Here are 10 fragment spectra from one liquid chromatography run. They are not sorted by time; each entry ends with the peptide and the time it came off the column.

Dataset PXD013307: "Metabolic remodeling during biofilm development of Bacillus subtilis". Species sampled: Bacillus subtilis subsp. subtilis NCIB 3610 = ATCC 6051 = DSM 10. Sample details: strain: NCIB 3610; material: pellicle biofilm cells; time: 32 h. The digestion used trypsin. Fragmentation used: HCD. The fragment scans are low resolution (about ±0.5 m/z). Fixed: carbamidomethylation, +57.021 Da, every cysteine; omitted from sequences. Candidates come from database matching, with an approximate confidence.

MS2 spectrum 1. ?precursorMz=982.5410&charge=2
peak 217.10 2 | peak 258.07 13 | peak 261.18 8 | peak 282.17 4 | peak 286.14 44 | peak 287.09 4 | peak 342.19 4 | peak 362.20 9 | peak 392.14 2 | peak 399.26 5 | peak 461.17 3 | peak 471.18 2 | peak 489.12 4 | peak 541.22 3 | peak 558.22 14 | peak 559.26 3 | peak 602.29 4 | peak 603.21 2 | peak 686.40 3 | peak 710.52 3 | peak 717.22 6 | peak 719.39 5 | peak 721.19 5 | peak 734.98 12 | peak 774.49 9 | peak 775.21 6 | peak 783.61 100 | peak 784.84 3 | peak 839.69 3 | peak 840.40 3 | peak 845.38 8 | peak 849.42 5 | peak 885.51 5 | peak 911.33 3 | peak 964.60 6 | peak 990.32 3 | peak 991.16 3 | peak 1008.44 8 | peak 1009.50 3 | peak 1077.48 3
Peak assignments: 258.07 [a_2], 261.18 [y_2], 286.14 [b_2], 362.20 [y_3], 399.26 [b_3], 461.17 [y_4], 541.22 [y_5-NH3], 558.22 [y_5], 559.26 [y_5 isotope], 686.40 [y_11++], 734.98 [y_12++], 774.49 [y_13-H2O++], 783.61 [y_13++], 849.42 [y_7], 964.60 [y_8]
Best candidate: VWLPPFFIDKYPVTNK
P(correct): 99%
Also possible: none found
tR = 58.7 min

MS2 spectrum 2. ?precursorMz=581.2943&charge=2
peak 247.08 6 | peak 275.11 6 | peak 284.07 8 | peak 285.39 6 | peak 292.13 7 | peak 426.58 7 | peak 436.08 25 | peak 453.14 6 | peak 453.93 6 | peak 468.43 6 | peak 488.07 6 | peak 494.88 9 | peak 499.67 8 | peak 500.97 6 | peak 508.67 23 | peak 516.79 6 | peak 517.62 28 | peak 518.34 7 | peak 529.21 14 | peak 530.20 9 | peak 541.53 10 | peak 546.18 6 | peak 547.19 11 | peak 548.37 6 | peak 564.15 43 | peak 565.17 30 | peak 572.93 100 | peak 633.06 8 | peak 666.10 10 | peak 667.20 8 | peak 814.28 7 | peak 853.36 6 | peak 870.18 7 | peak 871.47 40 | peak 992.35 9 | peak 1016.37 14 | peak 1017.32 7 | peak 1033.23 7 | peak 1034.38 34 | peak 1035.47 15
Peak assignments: 275.11 [b_2-NH3], 284.07 [y_2], 292.13 [b_2], 436.08 [y_8++], 517.62 [y_9++], 529.21 [y_5], 633.06 [b_5], 666.10 [y_6], 853.36 [y_8-NH3], 870.18 [y_8], 1016.37 [y_9-NH3], 1017.32 [y_9-NH3 isotope], 1033.23 [y_9]
Best candidate: KYGFHGTSHK
P(correct): 99%
Also possible: none found
tR = 15.0 min

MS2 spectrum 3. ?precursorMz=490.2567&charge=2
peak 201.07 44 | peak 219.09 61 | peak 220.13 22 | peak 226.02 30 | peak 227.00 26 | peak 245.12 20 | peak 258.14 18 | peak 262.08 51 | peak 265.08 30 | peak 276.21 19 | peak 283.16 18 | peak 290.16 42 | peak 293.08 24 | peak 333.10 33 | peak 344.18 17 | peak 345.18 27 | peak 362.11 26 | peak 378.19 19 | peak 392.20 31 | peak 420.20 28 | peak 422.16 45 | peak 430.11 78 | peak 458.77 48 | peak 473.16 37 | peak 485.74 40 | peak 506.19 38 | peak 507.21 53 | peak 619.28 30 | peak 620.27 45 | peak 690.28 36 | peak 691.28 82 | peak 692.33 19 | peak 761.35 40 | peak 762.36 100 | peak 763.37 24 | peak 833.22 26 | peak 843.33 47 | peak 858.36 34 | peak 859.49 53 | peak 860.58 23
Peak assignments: 219.09 [b_2], 262.08 [a_3], 290.16 [b_3], 506.19 [y_4], 619.28 [y_5], 690.28 [y_6], 761.35 [y_7]
Best candidate: M[Oxidation]AAAISLMR
P(correct): 98%
Also possible: none found
tR = 34.3 min

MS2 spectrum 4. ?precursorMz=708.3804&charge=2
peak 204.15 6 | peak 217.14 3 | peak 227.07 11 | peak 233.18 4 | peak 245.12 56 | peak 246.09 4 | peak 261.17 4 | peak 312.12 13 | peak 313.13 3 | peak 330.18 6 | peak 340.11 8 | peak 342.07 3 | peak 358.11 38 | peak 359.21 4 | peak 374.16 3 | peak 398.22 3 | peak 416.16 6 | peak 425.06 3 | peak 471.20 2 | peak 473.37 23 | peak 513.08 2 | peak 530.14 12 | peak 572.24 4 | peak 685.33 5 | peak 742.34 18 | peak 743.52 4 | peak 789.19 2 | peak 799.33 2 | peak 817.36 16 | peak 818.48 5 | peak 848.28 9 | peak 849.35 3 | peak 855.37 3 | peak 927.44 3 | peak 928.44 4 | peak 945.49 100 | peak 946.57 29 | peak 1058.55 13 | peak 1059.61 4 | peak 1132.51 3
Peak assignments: 204.15 [y_2], 217.14 [a_2], 227.07 [b_2-H2O], 245.12 [b_2], 330.18 [a_3], 340.11 [b_3-H2O], 358.11 [b_3], 359.21 [b_3 isotope], 398.22 [y_4-H2O], 416.16 [y_4], 471.20 [b_4], 473.37 [y_8++], 530.14 [y_9++], 572.24 [y_5], 685.33 [y_6], 848.28 [y_7], 849.35 [y_7 isotope], 927.44 [y_8-H2O], 928.44 [y_8-NH3], 945.49 [y_8], 946.57 [y_8 isotope], 1058.55 [y_9], 1059.61 [y_9 isotope]
Best candidate: EDILPYLRPDGK
P(correct): 99%
Also possible: none found
tR = 40.8 min

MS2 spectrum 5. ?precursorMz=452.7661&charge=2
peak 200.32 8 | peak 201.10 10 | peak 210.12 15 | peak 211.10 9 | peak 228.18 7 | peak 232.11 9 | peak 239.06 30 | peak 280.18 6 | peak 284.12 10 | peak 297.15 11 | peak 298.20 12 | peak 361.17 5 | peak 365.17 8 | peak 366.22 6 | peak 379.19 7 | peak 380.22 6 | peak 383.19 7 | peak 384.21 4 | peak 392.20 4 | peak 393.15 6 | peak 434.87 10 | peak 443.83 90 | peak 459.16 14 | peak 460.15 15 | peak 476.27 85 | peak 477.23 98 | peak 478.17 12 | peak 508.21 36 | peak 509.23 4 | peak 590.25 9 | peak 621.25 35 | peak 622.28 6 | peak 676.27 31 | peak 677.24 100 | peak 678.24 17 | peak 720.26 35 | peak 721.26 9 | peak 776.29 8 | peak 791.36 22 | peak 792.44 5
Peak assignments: 232.11 [y_2], 284.12 [b_3], 361.17 [y_3], 379.19 [b_4-H2O], 443.83 [precursor-H2O++], 508.21 [y_4], 509.23 [y_4 isotope], 621.25 [y_5], 622.28 [y_5 isotope], 720.26 [y_6], 721.26 [y_6 isotope], 791.36 [y_7], 792.44 [y_7 isotope]
Best candidate: IAVIFEGR
P(correct): 99%
Also possible: none found
tR = 38.0 min

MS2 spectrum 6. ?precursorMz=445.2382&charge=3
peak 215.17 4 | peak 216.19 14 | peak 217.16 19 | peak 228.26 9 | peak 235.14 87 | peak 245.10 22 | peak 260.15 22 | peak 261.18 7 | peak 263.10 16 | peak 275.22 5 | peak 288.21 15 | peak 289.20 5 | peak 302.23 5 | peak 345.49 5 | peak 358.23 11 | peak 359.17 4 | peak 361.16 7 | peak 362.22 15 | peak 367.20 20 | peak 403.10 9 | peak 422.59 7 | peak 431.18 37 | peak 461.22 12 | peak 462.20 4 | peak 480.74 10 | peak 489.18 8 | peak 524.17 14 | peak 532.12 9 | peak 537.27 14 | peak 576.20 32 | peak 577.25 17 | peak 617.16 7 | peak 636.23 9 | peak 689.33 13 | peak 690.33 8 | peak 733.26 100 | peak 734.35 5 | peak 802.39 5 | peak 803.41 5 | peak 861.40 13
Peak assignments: 260.15 [a_2], 275.22 [y_2], 362.22 [y_3], 403.10 [b_3], 461.22 [y_4], 462.20 [y_4 isotope], 524.17 [y_9++], 532.12 [b_4], 576.20 [y_5], 689.33 [y_6], 802.39 [y_7]
Best candidate: TWDELIDVSKK
P(correct): 99%
Also possible: none found
tR = 39.0 min

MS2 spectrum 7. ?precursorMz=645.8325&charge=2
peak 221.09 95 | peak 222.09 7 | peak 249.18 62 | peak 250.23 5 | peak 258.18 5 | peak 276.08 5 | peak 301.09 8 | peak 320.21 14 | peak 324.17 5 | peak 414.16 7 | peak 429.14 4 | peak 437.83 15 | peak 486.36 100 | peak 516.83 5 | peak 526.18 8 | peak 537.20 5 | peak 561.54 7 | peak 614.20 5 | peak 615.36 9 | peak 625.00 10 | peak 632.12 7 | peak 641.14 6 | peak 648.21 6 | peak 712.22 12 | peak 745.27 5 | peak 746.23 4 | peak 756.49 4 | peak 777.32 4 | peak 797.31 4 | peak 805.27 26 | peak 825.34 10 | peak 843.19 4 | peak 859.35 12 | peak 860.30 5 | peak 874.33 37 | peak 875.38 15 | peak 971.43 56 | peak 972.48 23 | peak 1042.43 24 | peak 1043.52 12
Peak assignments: 221.09 [a_2], 249.18 [b_2], 320.21 [b_3], 437.83 [y_7++], 486.36 [y_8++], 648.21 [y_5], 777.32 [y_6], 874.33 [y_7], 875.38 [y_7 isotope], 971.43 [y_8], 972.48 [y_8 isotope], 1042.43 [y_9], 1043.52 [y_9 isotope]
Best candidate: TFAPPEWMALK
P(correct): 99%
Also possible: none found
tR = 51.4 min

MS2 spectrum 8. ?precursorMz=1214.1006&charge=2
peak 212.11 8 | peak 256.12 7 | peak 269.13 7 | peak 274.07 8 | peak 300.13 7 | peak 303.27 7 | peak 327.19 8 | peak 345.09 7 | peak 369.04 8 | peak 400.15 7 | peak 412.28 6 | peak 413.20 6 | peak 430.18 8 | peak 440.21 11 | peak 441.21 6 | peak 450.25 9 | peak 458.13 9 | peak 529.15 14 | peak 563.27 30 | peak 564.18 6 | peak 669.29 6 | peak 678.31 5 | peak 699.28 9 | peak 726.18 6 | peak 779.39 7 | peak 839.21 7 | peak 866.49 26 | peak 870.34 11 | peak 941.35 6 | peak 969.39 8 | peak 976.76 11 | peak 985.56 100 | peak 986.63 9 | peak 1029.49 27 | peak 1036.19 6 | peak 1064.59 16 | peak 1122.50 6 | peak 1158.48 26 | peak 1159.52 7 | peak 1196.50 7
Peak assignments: 300.13 [b_3], 303.27 [y_2], 430.18 [a_5], 440.21 [b_5-H2O], 450.25 [y_3], 458.13 [b_5], 563.27 [y_4], 564.18 [y_4 isotope], 669.29 [b_7], 678.31 [y_5], 726.18 [b_8], 779.39 [y_6], 839.21 [b_9-H2O], 866.49 [y_7], 969.39 [b_10-NH3], 985.56 [y_17++], 1029.49 [y_8], 1036.19 [y_18++], 1064.59 [y_19++], 1158.48 [y_9], 1159.52 [y_9 isotope]
Best candidate: LADGTPNGMEGLLEYSTDLFKR
P(correct): 99%
Also possible: none found
tR = 60.6 min

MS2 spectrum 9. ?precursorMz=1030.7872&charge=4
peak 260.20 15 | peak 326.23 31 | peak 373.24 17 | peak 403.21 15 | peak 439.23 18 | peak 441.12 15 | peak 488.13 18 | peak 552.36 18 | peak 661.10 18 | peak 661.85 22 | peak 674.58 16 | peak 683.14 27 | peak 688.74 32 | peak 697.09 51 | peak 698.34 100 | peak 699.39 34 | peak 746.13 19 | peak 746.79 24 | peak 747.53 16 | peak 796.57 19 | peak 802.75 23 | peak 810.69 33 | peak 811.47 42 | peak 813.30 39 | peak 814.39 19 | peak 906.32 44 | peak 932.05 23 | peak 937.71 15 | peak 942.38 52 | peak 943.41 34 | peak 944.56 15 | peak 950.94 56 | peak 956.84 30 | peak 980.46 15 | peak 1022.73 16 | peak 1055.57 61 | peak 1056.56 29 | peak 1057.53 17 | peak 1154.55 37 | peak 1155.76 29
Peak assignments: 260.20 [y_2], 373.24 [y_3], 403.21 [b_3], 488.13 [y_4], 661.10 [b_11++], 697.09 [y_20+++ or b_12++], 698.34 [y_6], 699.39 [y_6 isotope], 746.79 [b_13++], 810.69 [b_14++], 813.30 [y_7], 814.39 [y_7 isotope], 932.05 [y_18++], 937.71 [b_26+++], 942.38 [y_8], 943.41 [y_8 isotope], 1022.73 [y_29+++ or b_29+++], 1055.57 [y_9], 1056.56 [y_9 isotope], 1154.55 [y_10]
Best candidate: WSELSIHTTHEAVEPISNILHEAGASGVVIEDPLDLIK
P(correct): 99%
Also possible: none found
tR = 62.9 min

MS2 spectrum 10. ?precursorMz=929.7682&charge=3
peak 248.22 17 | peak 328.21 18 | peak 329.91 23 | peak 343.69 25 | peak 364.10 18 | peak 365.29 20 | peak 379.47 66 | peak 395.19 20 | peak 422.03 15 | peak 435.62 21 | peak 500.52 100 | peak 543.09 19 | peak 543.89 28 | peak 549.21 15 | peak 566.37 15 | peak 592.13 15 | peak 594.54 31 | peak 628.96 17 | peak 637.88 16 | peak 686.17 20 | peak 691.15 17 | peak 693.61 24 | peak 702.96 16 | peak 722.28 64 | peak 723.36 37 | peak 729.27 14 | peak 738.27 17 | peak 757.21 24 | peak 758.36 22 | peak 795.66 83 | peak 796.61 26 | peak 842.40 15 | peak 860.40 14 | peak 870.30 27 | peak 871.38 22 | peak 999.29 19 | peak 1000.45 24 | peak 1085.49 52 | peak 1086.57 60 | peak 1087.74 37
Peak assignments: 343.69 [b_5++], 379.47 [b_6++], 395.19 [y_3], 435.62 [b_7++], 500.52 [b_8++], 549.21 [b_4], 594.54 [b_10++ or b_16-H2O+++], 686.17 [b_5], 722.28 [y_6], 723.36 [y_6 isotope], 738.27 [b_13++], 757.21 [b_6 or y_13++], 795.66 [b_14++], 842.40 [y_7-NH3 or a_7], 870.30 [b_7], 999.29 [b_8], 1085.49 [y_9]
Best candidate: NYRDHAIEMGSEADIPEHPMVFTK
P(correct): 99%
Also possible: none found
tR = 38.1 min